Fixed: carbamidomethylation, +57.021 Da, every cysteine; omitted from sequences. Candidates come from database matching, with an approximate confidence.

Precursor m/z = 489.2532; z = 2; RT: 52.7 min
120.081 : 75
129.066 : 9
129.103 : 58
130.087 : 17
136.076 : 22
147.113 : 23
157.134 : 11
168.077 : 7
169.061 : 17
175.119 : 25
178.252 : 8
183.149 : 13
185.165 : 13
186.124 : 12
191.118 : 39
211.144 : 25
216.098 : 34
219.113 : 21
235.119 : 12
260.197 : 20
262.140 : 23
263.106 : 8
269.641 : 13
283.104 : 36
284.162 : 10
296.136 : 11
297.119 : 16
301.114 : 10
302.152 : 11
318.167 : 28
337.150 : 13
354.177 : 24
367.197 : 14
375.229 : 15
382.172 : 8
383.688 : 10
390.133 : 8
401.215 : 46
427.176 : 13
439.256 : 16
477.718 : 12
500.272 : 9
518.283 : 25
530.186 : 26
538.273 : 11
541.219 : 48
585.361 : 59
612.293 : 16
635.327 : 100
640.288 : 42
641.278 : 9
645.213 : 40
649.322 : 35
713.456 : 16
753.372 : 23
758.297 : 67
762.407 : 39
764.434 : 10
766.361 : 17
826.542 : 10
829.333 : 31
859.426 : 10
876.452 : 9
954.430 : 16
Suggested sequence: TNLMEELK - 90%
PTMs: none | Calculated mass: 976.4899 Da | Precursor mass error: +2.0 ppm | Bonds covered: 6 of 7 | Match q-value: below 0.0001 | Neutral mass: 976.492 Da
Annotated peaks: y1-H2O 129.103, y6 762.407, y5 649.322, b2 216.098, y4 518.283, y1 147.113, y2 260.197, y1-NH3 130.087, y7-NH3 859.426, y7 876.452, y4-H2O 500.272
Apparently also in the isolation window: EGNVLGMMPHPER [z=3] - y1 175.119, b3 301.114, y3 401.215, y4 538.273, y5 635.327, y8 954.430

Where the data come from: Organism: Moorella thermoacetica ATCC 39073. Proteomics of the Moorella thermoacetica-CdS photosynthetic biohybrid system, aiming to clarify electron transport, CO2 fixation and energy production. Conditions of this sample: strain: ATCC 39073. The sample was digested using trypsin. MS instrument: Orbitrap Fusion Lumos | fragmentation: HCD.